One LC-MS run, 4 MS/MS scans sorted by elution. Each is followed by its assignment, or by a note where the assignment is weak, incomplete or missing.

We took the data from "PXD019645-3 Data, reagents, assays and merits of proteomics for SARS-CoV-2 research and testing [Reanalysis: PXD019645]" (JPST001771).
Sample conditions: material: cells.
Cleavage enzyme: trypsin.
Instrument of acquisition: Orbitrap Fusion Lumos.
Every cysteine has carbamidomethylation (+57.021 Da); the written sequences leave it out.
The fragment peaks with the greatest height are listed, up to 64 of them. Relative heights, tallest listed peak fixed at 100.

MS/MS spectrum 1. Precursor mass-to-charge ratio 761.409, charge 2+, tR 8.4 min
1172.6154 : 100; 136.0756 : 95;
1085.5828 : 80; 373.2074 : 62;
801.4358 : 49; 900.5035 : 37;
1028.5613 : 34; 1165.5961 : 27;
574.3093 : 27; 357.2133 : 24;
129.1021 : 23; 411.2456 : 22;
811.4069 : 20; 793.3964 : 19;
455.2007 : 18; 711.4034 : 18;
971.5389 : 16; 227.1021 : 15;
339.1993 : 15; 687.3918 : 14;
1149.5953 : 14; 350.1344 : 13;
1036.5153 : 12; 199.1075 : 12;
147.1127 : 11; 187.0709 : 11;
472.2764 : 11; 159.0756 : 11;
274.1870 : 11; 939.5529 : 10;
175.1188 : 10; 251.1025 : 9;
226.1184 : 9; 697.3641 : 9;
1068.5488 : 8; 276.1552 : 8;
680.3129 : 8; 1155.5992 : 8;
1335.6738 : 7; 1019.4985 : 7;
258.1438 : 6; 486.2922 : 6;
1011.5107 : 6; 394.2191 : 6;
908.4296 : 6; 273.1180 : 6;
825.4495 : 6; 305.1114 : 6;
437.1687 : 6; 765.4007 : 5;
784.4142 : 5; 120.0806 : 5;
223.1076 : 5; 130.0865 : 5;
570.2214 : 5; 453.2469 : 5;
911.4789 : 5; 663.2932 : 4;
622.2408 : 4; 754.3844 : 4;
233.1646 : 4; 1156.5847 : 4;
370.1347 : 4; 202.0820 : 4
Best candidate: KLDPGWNPQIPEK
Conf.: confident
Residues the ladder does not order: K1-D3, G5-W6, P8-Q9
What each peak is:
m/z 147.1127: y1 +K
m/z 276.1552: y2 +E
m/z 373.2074: y3 +P
m/z 486.2922: y4 +I
m/z 711.4034: y6 +PQ
m/z 825.4495: y7 +N
m/z 1068.5488: y9 +GW
m/z 1165.5961: y10 +P
m/z 357.2133: b3 +KLD
m/z 697.3641: b6 +PGW
m/z 811.4069: b7 +N
m/z 1036.5153: b9 +PQ
m/z 1149.5953: b10 +I
m/z 129.1021: y1-H2O
m/z 130.0865: y1-NH3
m/z 258.1438: y2-H2O
m/z 339.1993: b3-H2O
m/z 793.3964: b7-H2O
m/z 1019.4985: b9-NH3
m/z 453.2469: int NPQI
m/z 455.2007: int PGWN
m/z 680.3129: int PGWNPQ

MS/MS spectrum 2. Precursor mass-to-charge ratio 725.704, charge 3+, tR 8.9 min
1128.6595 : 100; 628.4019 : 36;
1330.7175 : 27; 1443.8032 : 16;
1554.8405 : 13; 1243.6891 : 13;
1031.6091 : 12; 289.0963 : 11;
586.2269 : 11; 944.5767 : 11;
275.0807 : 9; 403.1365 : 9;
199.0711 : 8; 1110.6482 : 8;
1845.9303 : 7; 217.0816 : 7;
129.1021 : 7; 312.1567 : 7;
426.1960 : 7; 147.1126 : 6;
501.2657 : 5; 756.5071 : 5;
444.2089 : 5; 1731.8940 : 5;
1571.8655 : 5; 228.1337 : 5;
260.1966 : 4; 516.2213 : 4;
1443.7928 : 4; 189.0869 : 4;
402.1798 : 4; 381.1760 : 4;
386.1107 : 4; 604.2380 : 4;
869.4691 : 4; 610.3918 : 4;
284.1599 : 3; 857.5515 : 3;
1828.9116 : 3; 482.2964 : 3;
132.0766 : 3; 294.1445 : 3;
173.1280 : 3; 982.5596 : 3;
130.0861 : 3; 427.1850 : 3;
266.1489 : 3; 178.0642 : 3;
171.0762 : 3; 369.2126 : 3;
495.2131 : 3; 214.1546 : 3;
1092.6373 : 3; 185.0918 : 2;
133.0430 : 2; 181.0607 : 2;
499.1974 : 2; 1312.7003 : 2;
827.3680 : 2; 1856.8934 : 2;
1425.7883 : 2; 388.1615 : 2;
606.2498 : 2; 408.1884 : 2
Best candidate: ESINCQLSDPSSTKPGTLLK
Conf.: confident
Residues the ladder does not order: E1-S2, T13-K14, P15-L18
What each peak is:
m/z 147.1126: y1 +K
m/z 260.1966: y2 +L
m/z 628.4019: y6
m/z 857.5515: y8 +TK
m/z 944.5767: y9 +S
m/z 1031.6091: y10 +S
m/z 1128.6595: y11 +P
m/z 1243.6891: y12 +D
m/z 1330.7175: y13 +S
m/z 1443.8032: y14 +L
m/z 1571.8655: y15 +Q
m/z 1731.8940: y16 +C
m/z 1845.9303: y17 +N
m/z 217.0816: b2 +ES
m/z 444.2089: b4 +IN
m/z 604.2380: b5 +C
m/z 129.1021: y1-H2O
m/z 130.0861: y1-NH3
m/z 610.3918: y6-H2O
m/z 1110.6482: y11-H2O
m/z 1312.7003: y13-H2O
m/z 1425.7883: y14-H2O
m/z 1554.8405: y15-NH3
m/z 1828.9116: y17-NH3
m/z 199.0711: b2-H2O
m/z 312.1567: b3-H2O
m/z 426.1960: b4-H2O
m/z 427.1850: b4-NH3
m/z 586.2269: b5-H2O
m/z 827.3680: b7-H2O
m/z 189.0869: a2
m/z 185.0918: int PS
m/z 228.1337: int IN
m/z 275.0807: int NC
m/z 289.0963: int CQ
m/z 369.2126: int PGTL
m/z 388.1615: int INC
m/z 402.1798: int CQL
m/z 403.1365: int NCQ
m/z 482.2964: int PGTLL
m/z 501.2657: int PSSTK
m/z 516.2213: int INCQ
m/z 133.0430: C(cam) immonium

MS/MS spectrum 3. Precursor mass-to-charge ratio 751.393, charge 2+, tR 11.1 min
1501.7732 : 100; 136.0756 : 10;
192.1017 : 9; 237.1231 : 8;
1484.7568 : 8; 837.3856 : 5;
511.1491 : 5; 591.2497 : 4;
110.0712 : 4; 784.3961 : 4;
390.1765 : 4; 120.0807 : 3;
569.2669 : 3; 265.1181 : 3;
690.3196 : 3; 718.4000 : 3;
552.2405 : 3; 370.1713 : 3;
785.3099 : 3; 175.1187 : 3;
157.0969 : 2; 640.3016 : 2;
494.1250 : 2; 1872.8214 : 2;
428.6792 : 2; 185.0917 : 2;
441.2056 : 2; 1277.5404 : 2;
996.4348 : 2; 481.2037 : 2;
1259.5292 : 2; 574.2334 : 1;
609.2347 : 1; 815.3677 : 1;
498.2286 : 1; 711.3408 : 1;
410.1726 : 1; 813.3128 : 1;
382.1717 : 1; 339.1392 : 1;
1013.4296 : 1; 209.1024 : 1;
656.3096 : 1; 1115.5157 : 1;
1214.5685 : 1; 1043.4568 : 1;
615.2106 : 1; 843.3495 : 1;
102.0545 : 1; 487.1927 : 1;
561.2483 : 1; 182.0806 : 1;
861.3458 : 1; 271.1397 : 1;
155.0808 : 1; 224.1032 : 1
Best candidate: RENIVGDAMEVLR
Conf.: possible
What each peak is:
m/z 175.1187: y1 +R
m/z 718.4000: y6
m/z 784.3961: b7
m/z 1115.5157: b10 +AME
m/z 1214.5685: b11 +V
m/z 1501.7732: p
m/z 102.0545: E immonium

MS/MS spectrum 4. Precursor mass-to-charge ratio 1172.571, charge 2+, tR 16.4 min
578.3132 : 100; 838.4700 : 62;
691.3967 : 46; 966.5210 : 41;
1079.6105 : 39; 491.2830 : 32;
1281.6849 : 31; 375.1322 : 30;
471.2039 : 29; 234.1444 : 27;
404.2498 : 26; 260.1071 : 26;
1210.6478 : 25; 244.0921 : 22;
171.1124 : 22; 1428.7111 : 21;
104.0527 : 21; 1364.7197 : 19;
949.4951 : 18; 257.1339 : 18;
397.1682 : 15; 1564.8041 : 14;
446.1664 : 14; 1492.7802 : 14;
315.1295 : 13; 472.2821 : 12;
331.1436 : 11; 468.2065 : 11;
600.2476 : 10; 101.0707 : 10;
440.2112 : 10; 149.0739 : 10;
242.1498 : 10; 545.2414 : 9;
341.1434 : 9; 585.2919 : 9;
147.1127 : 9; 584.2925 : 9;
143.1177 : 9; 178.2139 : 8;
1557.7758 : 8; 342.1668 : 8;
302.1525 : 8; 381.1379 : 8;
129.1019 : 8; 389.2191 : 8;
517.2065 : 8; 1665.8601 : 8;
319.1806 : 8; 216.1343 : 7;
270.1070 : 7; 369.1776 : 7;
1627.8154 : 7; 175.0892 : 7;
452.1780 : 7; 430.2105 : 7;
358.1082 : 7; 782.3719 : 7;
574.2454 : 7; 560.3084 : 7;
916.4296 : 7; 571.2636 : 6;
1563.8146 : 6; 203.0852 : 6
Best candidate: VAMQDATAQM(+15.99)AMLQFISSGLSK
Conf.: confident
Residues the ladder does not order: V1-A2, A6-T7, A8-Q9, G19-L20
What each peak is:
m/z 147.1127: y1 +K
m/z 234.1444: y2 +S
m/z 404.2498: y4 +GL
m/z 491.2830: y5 +S
m/z 578.3132: y6 +S
m/z 691.3967: y7 +I
m/z 838.4700: y8 +F
m/z 966.5210: y9 +Q
m/z 1079.6105: y10 +L
m/z 1210.6478: y11 +M
m/z 1281.6849: y12 +A
m/z 1428.7111: y13 +M(+15.99)
m/z 1627.8154: y15 +AQ
m/z 171.1124: b2 +VA
m/z 302.1525: b3 +M
m/z 430.2105: b4 +Q
m/z 545.2414: b5 +D
m/z 129.1019: y1-H2O
m/z 216.1343: y2-H2O
m/z 560.3084: y6-H2O
m/z 949.4951: y9-NH3
m/z 1364.7197: y13-CH4SO
m/z 1492.7802: y14-CH4SO
m/z 1563.8146: y15-CH4SO
m/z 143.1177: a2
m/z 175.0892: int AM-CO
m/z 203.0852: int AM
m/z 242.1498: int LQ
m/z 244.0921: int QD
m/z 260.1071: int MQ
m/z 315.1295: int QDA
m/z 331.1436: int AMQ
m/z 375.1322: int MQD
m/z 389.2191: int LQF
m/z 446.1664: int AMQD
m/z 101.0707: Q immonium
m/z 104.0527: M immonium